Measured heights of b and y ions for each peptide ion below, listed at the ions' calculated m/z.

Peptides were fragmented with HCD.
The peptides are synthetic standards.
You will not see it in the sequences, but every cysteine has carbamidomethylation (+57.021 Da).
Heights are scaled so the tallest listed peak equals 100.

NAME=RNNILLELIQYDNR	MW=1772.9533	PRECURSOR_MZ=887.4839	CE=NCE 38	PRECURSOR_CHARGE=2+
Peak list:
{175.119, 19} (y(1))
{271.151, 5} (b(2))
{289.162, 100} (y(2))
{385.194, 5} (b(3))
{404.189, 3} (y(3))
{427.248, 2} (b(7)(2+))
{498.278, 4} (b(4))
{567.252, 3} (y(4))
{611.362, 7} (b(5))
{695.311, 4} (y(5))
{724.446, 7} (b(6))
{808.395, 4} (y(6))
{853.489, 25} (b(7))
{921.479, 10} (y(7))
{966.573, 15} (b(8))
{1050.521, 7} (y(8))
{1079.657, 9} (b(9))
{1163.605, 9} (y(9))
{1207.716, 6} (b(10))
{1276.690, 10} (y(10))
{1370.779, 2} (b(11))
{1389.774, 3} (y(11))
{1485.806, 28} (b(12))
{1503.817, 5} (y(12))
{1599.849, 3} (b(13))
{1617.859, 7} (y(13))

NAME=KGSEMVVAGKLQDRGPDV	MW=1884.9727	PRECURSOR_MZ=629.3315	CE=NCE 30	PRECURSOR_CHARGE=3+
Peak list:
{186.124, 56} (b(2))
{450.233, 11} (y(8)(2+))
{494.268, 22} (b(10)(2+))
{514.280, 22} (y(9)(2+))
{533.239, 11} (b(5))
{542.791, 33} (y(10)(2+))
{543.289, 44} (y(5))
{550.810, 33} (b(11)(2+))
{578.309, 33} (y(11)(2+))
{627.844, 33} (y(12)(2+))
{632.307, 56} (b(6))
{658.315, 44} (y(6))
{672.353, 11} (b(13)(2+))
{677.378, 22} (y(13)(2+))
{731.376, 33} (b(7))
{742.898, 22} (y(14)(2+))
{786.374, 89} (y(7))
{802.413, 33} (b(8))
{850.935, 22} (y(16)(2+))
{859.434, 33} (b(9))
{879.446, 100} (y(17)(2+))
{899.458, 89} (y(8))
{987.529, 11} (b(10))
{1084.575, 22} (y(10))
{1155.612, 22} (y(11))

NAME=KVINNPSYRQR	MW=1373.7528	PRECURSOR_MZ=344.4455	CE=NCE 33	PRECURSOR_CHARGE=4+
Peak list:
{175.119, 31} (y(1))
{228.171, 6} (b(2))
{230.143, 9} (y(3)(2+))
{269.480, 10} (y(6)(3+))
{303.178, 14} (y(2))
{311.675, 28} (y(4)(2+))
{341.255, 17} (b(3))
{355.191, 59} (y(5)(2+))
{383.204, 3} (y(9)(3+))
{403.717, 100} (y(6)(2+))
{455.298, 3} (b(4))
{460.738, 4} (y(7)(2+))
{622.342, 3} (y(4))
{709.374, 3} (y(5))

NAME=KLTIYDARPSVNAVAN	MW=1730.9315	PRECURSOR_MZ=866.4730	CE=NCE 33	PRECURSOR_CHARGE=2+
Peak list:
{133.061, 41} (y(1))
{204.098, 43} (y(2))
{242.186, 47} (b(2))
{303.166, 6} (y(3))
{343.234, 27} (b(3))
{374.203, 2} (y(4))
{456.318, 20} (b(4))
{488.246, 4} (y(5))
{573.319, 4} (b(10)(2+))
{619.381, 6} (b(5))
{622.854, 6} (b(11)(2+))
{679.875, 51} (b(12)(2+))
{715.394, 100} (b(13)(2+))
{734.408, 22} (b(6))
{764.928, 41} (b(14)(2+))
{771.400, 8} (y(8))
{800.446, 18} (b(15)(2+))
{805.445, 4} (b(7))
{927.501, 6} (y(9))
{961.547, 22} (b(8))
{998.538, 47} (y(10))
{1113.565, 20} (y(11))
{1244.700, 6} (b(11))
{1276.628, 31} (y(12))
{1358.743, 8} (b(12))
{1389.712, 10} (y(13))
{1429.780, 8} (b(13))
{1490.760, 14} (y(14))
{1528.848, 4} (b(14))

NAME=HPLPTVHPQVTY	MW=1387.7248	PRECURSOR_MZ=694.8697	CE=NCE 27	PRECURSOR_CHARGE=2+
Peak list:
{182.081, 20} (y(1))
{235.119, 72} (b(2))
{283.129, 8} (y(2))
{348.203, 20} (b(3))
{382.197, 4} (y(3))
{391.719, 4} (b(7)(2+))
{440.245, 3} (b(8)(2+))
{504.275, 56} (b(9)(2+))
{510.256, 2} (y(4))
{521.272, 11} (y(9)(2+))
{553.809, 100} (b(10)(2+))
{577.814, 3} (y(10)(2+))
{604.333, 56} (b(11)(2+))
{607.309, 79} (y(5))
{626.340, 40} (y(11)(2+))
{645.372, 19} (b(6))
{744.367, 12} (y(6))
{782.431, 70} (b(7))
{843.436, 3} (y(7))
{1007.542, 3} (b(9))
{1041.536, 72} (y(9))
{1106.611, 3} (b(10))
{1154.620, 38} (y(10))
{1251.673, 36} (y(11))

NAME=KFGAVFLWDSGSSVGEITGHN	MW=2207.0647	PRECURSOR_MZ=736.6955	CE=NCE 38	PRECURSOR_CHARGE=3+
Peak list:
{133.061, 19} (y(1))
{270.120, 96} (y(2))
{276.171, 8} (b(2))
{327.141, 65} (y(3))
{333.192, 3} (b(3))
{404.229, 15} (b(4))
{428.189, 77} (y(4))
{503.298, 39} (b(5))
{541.273, 36} (y(5))
{648.325, 4} (b(12)(2+))
{650.366, 40} (b(6))
{670.315, 16} (y(6))
{727.337, 100} (y(7))
{763.450, 68} (b(7))
{826.405, 18} (y(8))
{913.437, 15} (y(9))
{949.529, 14} (b(8))
{1057.491, 4} (y(11))
{1064.556, 13} (b(9))
{1144.523, 6} (y(12))